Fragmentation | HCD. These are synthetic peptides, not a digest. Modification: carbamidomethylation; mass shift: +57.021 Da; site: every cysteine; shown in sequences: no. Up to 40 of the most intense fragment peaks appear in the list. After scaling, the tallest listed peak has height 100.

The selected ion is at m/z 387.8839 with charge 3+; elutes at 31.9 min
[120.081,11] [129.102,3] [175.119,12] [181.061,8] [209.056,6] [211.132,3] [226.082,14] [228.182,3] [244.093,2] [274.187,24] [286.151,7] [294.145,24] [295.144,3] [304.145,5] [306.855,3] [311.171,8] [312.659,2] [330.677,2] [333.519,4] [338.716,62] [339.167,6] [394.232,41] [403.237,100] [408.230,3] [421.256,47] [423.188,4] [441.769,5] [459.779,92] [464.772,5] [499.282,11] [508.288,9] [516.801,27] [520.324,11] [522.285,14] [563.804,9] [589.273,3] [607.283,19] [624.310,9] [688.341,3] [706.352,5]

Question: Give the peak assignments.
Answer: {"175.119": "y1", "274.187": "y2", "421.256": "y3", "211.132": "y3²⁺", "520.324": "y4", "338.716": "y5²⁺", "403.237": "y6²⁺", "459.779": "y7²⁺", "306.855": "y7³⁺", "516.801": "y8²⁺", "244.093": "b2", "394.232": "y6-H2O²⁺", "508.288": "y8-NH3²⁺", "226.082": "b2-H2O", "339.167": "b3-H2O", "624.310": "b5-H2O", "312.659": "b5-H2O²⁺", "286.151": "internal ER", "120.081": "Imm-F"}

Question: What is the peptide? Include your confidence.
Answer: ENLERVFVR
Chance of being right: 0.99